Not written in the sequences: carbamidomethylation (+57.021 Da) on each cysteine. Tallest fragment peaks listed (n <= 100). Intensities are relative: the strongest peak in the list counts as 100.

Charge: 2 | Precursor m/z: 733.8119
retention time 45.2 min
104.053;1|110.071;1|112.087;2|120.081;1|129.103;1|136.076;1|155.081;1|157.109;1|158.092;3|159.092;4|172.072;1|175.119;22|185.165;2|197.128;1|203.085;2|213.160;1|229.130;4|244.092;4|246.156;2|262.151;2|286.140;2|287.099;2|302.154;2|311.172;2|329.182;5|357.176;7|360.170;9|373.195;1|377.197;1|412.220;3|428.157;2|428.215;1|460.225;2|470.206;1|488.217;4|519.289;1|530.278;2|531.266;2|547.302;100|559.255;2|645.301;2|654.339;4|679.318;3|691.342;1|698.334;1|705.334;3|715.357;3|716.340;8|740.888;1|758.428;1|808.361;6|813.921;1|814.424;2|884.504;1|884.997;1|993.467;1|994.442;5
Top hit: GNDWWECSAVSR
Match confidence: almost certain, 99%
Competing matches: n/a
Chemical formula: C62H87N19O21S
Error: +3.3 ppm
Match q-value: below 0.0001
Source protein: histidine kinase (FRAAL5212, Q0RFA2)
Species: Frankia alni
Neutral mass: 1465.609 Da
Ions assigned:
175.12,y_1
808.36,y_7
994.44,y_8
159.09,imm W
679.32,y_6
158.09,y_1-NH3
287.10,b_3
262.15,y_2
112.09,imm R-NH3
157.11,y_1-H2O
519.29,y_5
172.07,b_2

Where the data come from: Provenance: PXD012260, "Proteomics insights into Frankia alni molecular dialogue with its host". Organism of origin: Frankia alni ACN14a. Conditions of this sample: strain: ACN14a. Digestion was done with trypsin. Acquired on Q Exactive.